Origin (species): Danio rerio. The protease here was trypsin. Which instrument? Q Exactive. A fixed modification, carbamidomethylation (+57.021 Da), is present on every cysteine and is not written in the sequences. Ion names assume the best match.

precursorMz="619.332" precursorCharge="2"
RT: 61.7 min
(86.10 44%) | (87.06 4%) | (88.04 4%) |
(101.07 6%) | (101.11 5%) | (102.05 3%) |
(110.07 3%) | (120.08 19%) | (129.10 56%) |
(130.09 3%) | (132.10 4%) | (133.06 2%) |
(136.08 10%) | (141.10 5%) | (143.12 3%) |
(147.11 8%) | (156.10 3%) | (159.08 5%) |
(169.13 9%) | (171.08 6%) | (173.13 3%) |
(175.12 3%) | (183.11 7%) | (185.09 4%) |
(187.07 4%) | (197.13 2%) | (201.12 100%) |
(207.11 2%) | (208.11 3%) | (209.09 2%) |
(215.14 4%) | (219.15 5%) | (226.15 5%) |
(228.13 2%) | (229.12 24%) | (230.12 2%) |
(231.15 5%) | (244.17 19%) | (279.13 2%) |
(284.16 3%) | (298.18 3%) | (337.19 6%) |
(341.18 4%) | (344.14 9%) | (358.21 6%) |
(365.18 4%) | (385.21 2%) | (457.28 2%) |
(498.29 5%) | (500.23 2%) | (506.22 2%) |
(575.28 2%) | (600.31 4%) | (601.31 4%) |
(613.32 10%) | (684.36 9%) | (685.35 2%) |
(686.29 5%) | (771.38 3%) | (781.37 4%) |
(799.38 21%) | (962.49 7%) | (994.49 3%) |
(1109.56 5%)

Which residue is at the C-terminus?
K, that is, lysine.

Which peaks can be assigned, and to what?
{"y1 +K": 147.11, "y2 +P": 244.17, "y3 +N": 358.21, "y4 +V": 457.28, "y9": 962.49, "y10 +F": 1109.56, "b9": 994.49, "y1-H2O": 129.10, "y1-NH3": 130.09, "y2-H2O": 226.15, "y3-NH3": 341.18, "a1": 101.11, "imm. N": 87.06, "imm. E": 102.05, "imm. F": 120.08}

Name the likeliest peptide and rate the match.
- KFGATEFVNPK (99%)

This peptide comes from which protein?
S-(hydroxymethyl)glutathione dehydrogenase (adh5, Q6NXA6), residues 236 to 246.

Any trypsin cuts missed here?
Number missed: 1, directly after K1.

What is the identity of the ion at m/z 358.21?
That's y3 at m/z 358.21, in other words the last 3 residues (NPK), charge 1+.

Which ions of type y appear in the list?
y1, y2, y3, y4, y9 and y10.